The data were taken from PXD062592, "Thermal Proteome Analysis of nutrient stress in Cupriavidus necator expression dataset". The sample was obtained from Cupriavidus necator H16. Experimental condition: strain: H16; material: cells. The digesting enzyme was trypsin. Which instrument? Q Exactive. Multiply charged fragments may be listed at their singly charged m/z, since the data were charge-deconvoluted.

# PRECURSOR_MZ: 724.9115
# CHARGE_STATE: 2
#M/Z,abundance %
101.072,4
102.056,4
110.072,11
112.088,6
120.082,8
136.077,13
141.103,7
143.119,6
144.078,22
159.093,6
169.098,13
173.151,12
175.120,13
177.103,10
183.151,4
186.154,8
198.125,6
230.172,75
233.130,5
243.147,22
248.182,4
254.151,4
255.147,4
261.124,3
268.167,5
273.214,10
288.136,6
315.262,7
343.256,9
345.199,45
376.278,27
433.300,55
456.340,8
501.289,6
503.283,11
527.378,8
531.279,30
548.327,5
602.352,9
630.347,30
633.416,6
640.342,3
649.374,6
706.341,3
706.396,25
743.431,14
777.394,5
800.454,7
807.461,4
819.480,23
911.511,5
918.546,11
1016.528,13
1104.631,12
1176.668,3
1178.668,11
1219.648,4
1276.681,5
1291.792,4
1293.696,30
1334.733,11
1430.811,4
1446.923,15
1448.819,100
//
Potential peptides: {"(+229.16)-DWVLGTN(+0.98)GK(+229.16)": "confident"}
Formula: C60[13C]8H107N13[15N]2O19
Error: +0.5 ppm
Matched intensity: 58%
Cleavages seen: 8 of 8
Protein: Malate dehydrogenase (mdh, Q0K8F5)
Residues: 253-261
Organism: Cupriavidus necator
Residues the ladder does not order: none
Assigned peaks:
376.278: y1
433.300: y2
548.327: y3
649.374: y4
706.396: y5
819.480: y6
918.546: y7
1104.631: y8
345.199: b1
531.279: b2
630.347: b3
743.431: b4
800.454: b5
1016.528: b7
503.283: a2
602.352: a3
1448.819: precursor
159.093: imm W
230.172: whole tag